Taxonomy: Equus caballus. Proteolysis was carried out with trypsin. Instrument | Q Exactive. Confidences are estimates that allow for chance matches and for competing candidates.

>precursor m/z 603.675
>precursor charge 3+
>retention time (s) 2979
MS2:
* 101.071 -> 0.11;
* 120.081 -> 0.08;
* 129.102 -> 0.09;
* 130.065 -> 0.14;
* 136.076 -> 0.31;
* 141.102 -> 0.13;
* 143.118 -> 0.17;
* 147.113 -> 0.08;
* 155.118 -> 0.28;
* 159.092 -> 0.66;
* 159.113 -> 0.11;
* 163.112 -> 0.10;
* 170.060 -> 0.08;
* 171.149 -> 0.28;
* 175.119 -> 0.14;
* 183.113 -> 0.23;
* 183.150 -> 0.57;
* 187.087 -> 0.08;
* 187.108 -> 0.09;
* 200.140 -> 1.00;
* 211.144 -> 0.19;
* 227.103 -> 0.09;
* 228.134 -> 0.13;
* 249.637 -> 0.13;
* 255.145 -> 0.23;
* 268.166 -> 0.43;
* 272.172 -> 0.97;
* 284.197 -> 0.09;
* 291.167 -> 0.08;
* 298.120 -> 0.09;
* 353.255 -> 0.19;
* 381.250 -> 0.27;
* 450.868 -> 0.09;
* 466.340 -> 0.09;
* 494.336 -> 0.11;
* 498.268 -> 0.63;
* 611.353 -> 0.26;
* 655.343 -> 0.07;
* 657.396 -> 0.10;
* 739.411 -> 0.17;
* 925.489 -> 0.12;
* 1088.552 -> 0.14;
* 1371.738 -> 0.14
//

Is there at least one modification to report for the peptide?
None.

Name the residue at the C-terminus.
Arginine, i.e. R.

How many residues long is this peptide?
15 residues.

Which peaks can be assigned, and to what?
101.071: imm(Q) | 136.076: imm(Y) | 159.092: imm(W) | 175.119: y1 | 183.150: internal IP-28 | 200.140: a2 | 211.144: internal IP | 227.103: internal PE | 228.134: b2 | 249.637: y4^2 | 255.145: y2-17 | 268.166: internal PIG | 272.172: y2 | 284.197: internal IGL | 381.250: internal IPIG | 494.336: internal PIGLL | 498.268: y4 | 611.353: y5 | 657.396: internal PIGLLY | 739.411: y6 | 925.489: y7 | 1088.552: y8 | 1371.738: y11

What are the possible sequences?
NIPIGLLYWQLPEPR - 99%